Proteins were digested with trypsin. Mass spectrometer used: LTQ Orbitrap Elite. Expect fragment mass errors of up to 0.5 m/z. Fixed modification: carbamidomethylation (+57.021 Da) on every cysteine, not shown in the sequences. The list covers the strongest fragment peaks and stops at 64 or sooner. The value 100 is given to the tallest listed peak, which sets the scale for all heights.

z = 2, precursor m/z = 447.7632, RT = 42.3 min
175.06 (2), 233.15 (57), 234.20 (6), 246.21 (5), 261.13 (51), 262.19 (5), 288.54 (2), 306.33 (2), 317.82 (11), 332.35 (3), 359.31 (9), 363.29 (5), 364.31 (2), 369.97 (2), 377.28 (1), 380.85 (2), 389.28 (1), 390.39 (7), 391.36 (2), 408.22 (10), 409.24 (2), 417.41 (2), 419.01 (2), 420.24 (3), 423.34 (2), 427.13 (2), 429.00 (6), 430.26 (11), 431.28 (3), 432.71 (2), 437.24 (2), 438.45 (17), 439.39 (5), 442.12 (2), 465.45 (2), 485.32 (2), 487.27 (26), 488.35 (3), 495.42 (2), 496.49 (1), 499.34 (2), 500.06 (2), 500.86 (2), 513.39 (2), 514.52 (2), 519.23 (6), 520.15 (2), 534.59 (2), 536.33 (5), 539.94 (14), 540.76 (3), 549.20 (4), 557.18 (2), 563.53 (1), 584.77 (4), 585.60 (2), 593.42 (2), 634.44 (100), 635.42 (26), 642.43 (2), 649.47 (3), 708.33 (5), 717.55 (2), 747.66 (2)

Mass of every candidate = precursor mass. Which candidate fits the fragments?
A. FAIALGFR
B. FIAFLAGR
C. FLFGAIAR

Option C, FLFGAIAR. Matched b and y ion counts: 5 for A, 7 for B and 13 for C.

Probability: 99%
Assigned peaks:
y1	175.06
y2	246.21
y3	359.31
y4	430.26
y5	487.27
y6	634.44
y6²⁺	317.82
b2	261.13
b3	408.22
b5	536.33
b6	649.47
a2	233.15
b3 isotope	409.24
y4 isotope	431.28
y5 isotope	488.35
y6 isotope	635.42